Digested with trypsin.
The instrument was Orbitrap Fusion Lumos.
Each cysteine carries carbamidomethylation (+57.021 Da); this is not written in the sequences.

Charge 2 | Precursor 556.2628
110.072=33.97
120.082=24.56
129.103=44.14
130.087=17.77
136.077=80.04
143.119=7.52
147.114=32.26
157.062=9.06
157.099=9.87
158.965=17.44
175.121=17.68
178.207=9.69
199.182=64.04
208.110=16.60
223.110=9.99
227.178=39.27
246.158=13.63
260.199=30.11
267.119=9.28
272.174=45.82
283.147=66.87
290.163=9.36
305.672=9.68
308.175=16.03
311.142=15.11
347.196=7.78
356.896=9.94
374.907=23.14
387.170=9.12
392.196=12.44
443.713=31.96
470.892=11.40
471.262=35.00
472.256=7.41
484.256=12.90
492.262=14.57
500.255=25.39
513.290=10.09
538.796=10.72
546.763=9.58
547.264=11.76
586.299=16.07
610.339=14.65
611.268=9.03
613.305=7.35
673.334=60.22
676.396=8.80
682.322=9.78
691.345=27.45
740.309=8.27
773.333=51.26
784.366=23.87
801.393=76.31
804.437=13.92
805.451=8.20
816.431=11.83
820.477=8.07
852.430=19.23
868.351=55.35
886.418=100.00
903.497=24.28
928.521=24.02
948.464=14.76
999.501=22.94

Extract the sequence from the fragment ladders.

A neutral mass of 1110.511 Da follows from the precursor at m/z 556.2628 with charge 2+.

y series from the C-terminal end, starting value H2O + H+ (19.018):
y1 175.121: +156.103 = R
y2 272.174: +97.053 = P
y4 472.256: +200.082 = a mass that would fit A + E
y5 586.299: +114.043 = N
y6 673.334: +87.035 = S
y7 801.393: +128.059 = Q
y8 948.464: +147.071 = F
From the final y ion to the full peptide (MH+): 163.05 = Y

Combined: YFQSN<gap 200.082>PR. These steps give only the mass of each gap.

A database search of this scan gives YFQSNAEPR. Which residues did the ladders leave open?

AE weighs 200.080, for the gap of 200.082.
Peptide mass: 1110.509 Da (calculated).

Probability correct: 99%
Peak identities: imm(F) at 120.082, imm(Y) at 136.077, y1 at 175.121, y2 at 272.174, a2 at 283.147, b2 at 311.142, y7-H2O(2+) at 392.196, y4 at 472.256, prec-H2O(2+) at 547.264, y5 at 586.299, y6 at 673.334, y7-NH3 at 784.366, y7 at 801.393, y8 at 948.464
Likely interfering peptide: LLLCEHAEK (2+, m/z 556.79): y1 at 147.114, b2 at 227.178, y3 at 347.196, y4 at 484.256, y5 at 613.305, y6 at 773.333, y7 at 886.418, y8 at 999.501